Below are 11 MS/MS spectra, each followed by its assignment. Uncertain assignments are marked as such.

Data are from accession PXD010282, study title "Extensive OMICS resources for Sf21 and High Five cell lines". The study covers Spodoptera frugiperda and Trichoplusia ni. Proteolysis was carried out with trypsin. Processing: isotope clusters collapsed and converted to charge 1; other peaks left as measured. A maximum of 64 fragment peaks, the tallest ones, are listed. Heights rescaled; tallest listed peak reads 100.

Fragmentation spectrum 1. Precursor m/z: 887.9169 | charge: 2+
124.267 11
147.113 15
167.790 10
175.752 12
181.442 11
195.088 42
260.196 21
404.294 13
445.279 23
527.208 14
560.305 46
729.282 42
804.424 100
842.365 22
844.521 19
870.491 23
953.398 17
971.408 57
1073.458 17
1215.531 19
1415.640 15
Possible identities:
  HGTC[Carbamidomethyl]AAMIEPFN[Deamidated]GQLK (good, 90%)
Marked peaks: 147.11 y1; 195.09 b2; 260.20 y2; 445.28 y4; 527.21 b5; 560.31 y5; 729.28 b7; 804.42 y7; 842.37 b8; 953.40 b9-H2O; 971.41 b9; 1215.53 b11

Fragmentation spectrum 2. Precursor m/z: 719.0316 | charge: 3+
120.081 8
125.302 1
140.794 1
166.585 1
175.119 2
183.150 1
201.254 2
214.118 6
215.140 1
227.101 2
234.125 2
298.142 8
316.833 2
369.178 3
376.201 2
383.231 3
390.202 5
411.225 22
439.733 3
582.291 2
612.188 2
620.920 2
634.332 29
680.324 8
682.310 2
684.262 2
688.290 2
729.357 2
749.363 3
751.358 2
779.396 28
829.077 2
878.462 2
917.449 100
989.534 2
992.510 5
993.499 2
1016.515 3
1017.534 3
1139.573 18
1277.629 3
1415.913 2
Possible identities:
  IAQVDAYTDKTAVVN[Ammonia-loss]NFFR (speculative, 20%)
  IAQVDAYTDKTAVVNN[Ammonia-loss]FFR (speculative, 20%)
Marked peaks for the first candidate: 120.08 imm(F); 175.12 y1; 390.20 y6++; 439.73 y7++; 680.32 y5; 779.40 y6; 878.46 y7; 917.45 b17++; 1277.63 b12

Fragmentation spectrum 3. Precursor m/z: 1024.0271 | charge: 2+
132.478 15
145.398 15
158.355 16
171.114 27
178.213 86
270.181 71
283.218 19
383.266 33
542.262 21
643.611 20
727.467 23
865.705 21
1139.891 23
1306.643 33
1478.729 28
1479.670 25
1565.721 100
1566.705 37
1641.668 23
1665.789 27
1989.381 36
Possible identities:
  VAVLVSGN[Deamidated]GSNLQALMDTTR (fair, 75%)
Marked peaks: 171.11 b2; 270.18 b3; 383.27 b4; 1306.64 y12; 1565.72 y15

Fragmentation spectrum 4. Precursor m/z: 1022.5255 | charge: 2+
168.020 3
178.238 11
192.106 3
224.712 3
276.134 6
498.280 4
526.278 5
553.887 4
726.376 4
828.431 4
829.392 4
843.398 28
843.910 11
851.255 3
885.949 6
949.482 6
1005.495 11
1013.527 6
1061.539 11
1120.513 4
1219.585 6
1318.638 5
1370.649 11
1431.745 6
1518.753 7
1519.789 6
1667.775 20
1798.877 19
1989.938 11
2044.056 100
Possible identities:
  AFGLHSLVVDGHDVSELVK, carrying a sodium ion in place of a proton (+21.982 Da) at an undetermined site (good, 90%)
Marked peaks: 276.13 b3; 498.28 a5; 526.28 b5; 828.43 y15++; 843.40 b16++; 949.48 b18++; 1005.50 y9; 1013.53 precursor-H2O++; 1120.51 y10; 1219.59 y11; 1370.65 b13; 1431.75 y13; 1518.75 y14; 1667.78 b16-H2O; 1798.88 b17; 2044.06 precursor

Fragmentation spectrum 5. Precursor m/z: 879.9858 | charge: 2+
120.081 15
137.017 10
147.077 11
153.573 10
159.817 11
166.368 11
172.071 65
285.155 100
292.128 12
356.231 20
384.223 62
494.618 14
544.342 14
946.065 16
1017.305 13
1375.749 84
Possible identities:
  [Carbamyl]-QLVFLEELAEATKPK (tentative, 40%)
Marked peaks: 120.08 imm(F); 172.07 b1; 285.16 b2; 356.23 a3; 384.22 b3; 544.34 y5; 1375.75 y12

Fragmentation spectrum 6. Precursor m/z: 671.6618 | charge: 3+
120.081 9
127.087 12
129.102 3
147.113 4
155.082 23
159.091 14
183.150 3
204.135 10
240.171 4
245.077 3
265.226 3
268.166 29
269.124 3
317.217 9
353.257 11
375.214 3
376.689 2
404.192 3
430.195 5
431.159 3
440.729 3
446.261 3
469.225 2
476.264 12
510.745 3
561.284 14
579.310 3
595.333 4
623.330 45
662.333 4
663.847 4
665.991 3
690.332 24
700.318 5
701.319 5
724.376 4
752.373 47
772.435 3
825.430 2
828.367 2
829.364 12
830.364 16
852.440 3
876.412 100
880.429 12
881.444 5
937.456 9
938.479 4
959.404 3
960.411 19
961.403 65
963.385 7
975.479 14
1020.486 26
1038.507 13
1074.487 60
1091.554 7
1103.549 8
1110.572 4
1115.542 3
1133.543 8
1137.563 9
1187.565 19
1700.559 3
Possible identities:
  RFATFEQGTVWEDELGK (firm, 99%)
Marked peaks: 120.08 imm(F); 129.10 y1-H2O; 147.11 y1; 159.09 imm(W); 204.14 y2; 245.08 internal ED; 317.22 y3; 375.21 b3; 376.69 b6++; 430.20 y7-NH3++; 431.16 internal WED; 446.26 y4; 469.23 b8++; 476.26 b4; 510.75 b9-H2O++; 561.28 y5; 595.33 a5; 623.33 b5; 662.33 b11++; 665.99 precursor-NH3+++; 690.33 y6; 724.38 a6; 752.37 b6; 852.44 a7; 876.41 y7; 880.43 b7; 937.46 b8; 975.48 y8; 1020.49 b9-H2O; 1038.51 b9; 1115.54 y10-H2O; 1133.54 y10; 1137.56 b10

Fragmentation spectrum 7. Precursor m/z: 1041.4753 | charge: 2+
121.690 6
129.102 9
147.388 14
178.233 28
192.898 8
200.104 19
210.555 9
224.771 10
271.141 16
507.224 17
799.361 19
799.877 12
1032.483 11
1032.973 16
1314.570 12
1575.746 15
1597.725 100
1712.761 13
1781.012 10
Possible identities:
  QAAVDPSVLNEC[Carbamidomethyl]GLDENTK with a sodium ion in place of a proton (+21.982 Da) (unlocalised) (tentative, 40%)
Marked peaks: 129.10 y1-H2O; 200.10 b2; 271.14 b3; 799.36 y14++; 1032.48 precursor-H2O++; 1032.97 precursor-NH3++; 1314.57 y11; 1597.73 y14; 1712.76 y15

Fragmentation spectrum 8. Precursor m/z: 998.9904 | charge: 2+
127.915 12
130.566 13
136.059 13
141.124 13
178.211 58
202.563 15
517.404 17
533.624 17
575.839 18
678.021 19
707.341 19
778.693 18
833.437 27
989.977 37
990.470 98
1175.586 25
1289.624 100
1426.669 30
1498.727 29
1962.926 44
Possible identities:
  QLEQAHNENVQLQASMR as its M+1 isotope (good, 90%)
Marked peaks: 707.34 b6; 833.44 y7; 989.98 precursor-NH3++; 990.47 precursor-NH3++ M+1; 1175.59 y10; 1289.62 y11; 1426.67 y12

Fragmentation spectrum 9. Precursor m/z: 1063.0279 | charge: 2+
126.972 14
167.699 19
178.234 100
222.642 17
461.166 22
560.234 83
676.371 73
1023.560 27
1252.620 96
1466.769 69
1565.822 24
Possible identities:
  DSGSNVVTINN[Deamidated]SFIGLMDLK (tentative, 60%)
  DSGSNVVTIN[Deamidated]NSFIGLMDLK (speculative, 30%)
Marked peaks for the first candidate: 461.17 b5; 560.23 b6; 676.37 y6; 1023.56 y9; 1252.62 y11; 1466.77 y13; 1565.82 y14

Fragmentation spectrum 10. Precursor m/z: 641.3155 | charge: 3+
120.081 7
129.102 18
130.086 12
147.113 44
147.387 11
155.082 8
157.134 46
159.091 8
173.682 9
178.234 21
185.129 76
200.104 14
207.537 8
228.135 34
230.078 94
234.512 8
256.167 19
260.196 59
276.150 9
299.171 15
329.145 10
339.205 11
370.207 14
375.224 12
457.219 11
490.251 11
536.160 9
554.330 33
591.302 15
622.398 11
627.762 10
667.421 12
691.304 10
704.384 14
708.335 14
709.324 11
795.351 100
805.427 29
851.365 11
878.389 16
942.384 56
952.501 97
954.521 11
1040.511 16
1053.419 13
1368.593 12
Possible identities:
  LAVQAALANQM[Oxidation]SW[Dioxidation]DDIK (good, 90%)
Marked peaks: 129.10 y1-H2O; 130.09 y1-NH3; 147.11 y1; 157.13 a2; 159.09 imm(W); 185.13 b2; 200.10 internal QA; 228.14 internal VQ; 256.17 internal AAL; 260.20 y2; 299.17 internal AVQ; 370.21 internal AVQA; 375.22 y3; 490.25 y4; 536.16 internal SW[Dioxidation]DD; 554.33 b6; 795.35 y6; 878.39 y7-CH4SO; 942.38 y7; 1053.42 y8-NH3

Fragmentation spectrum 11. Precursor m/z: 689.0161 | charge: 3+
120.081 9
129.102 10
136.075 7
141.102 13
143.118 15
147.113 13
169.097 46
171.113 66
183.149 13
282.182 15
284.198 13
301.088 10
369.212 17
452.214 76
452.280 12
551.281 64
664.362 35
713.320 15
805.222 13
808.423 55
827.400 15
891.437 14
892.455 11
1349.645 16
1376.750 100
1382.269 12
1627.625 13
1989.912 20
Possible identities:
  VALPALSPTMEM[Oxidation]GSIVSW[Dioxidation]K (speculative, 20%)
  VALPALSPTM[Oxidation]EMGSIVSW[Dioxidation]K (speculative, 15%)
Marked peaks for the first candidate: 129.10 y1-H2O; 141.10 internal PA-CO; 143.12 a2; 147.11 y1; 169.10 internal PA; 171.11 b2; 282.18 internal ALP; 284.20 b3; 369.21 internal PALS; 452.21 y3; 551.28 y4; 664.36 y5; 808.42 y7; 891.44 y16++; 1349.65 y12-CH4SO